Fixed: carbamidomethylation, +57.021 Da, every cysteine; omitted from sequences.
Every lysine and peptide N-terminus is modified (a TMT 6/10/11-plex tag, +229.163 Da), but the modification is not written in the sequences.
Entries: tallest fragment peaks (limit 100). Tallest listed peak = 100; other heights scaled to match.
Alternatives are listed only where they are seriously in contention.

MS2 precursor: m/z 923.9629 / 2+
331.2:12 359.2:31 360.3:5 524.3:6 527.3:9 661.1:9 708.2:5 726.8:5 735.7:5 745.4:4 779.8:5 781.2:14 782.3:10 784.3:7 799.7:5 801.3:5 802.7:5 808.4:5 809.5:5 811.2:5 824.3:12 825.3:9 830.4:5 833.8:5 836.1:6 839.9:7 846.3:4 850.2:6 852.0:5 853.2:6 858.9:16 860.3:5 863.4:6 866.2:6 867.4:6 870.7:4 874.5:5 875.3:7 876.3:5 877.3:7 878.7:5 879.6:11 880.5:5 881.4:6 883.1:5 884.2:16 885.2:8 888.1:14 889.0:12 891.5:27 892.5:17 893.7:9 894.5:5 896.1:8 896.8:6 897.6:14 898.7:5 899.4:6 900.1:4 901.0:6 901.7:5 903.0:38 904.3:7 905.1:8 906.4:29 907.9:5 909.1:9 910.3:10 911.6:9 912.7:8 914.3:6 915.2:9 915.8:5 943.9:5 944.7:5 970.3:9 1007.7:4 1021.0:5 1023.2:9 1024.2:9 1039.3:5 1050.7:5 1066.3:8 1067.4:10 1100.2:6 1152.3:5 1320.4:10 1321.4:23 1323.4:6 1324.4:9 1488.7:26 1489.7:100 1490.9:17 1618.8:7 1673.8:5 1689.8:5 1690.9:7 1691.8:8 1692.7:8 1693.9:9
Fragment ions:
m/z 524.3: y_3
m/z 781.2: y_5
m/z 910.3: y_6
m/z 1023.2: y_7
m/z 1152.3: y_8
m/z 1320.4: y_10
m/z 661.1: y_10++
m/z 1488.7: y_12
m/z 359.2: b_1
m/z 527.3: b_3
m/z 824.3: b_6
m/z 331.2: a_1
m/z 915.2: parent-H2O++
m/z 360.3: b_1 13C
Hits:
1. EPAPAEIEQEYWR: 99%
PTMs: only the fixed ones; Monoisotopic mass: 1845.9100 Da; Error: +0.7 ppm; Share of listed intensity explained: 17%; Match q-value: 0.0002; Observed mass: 1845.911 Da; Stretches of unproven order: P2-A3, P4-A5, Q9-E10, Y11-R13

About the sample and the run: Taxon: Homo sapiens. Sample conditions: run type: fraction series; material: hiPSC-derived pancreatic endocrine cells and adult pancreatic islets (mixed in TMT pool); extract: basic pH reversed-phase peptide fraction. Protease used: trypsin. Fragmentation: CID; instrument: Orbitrap Fusion. The fragment scans are low resolution (about ±0.5 m/z).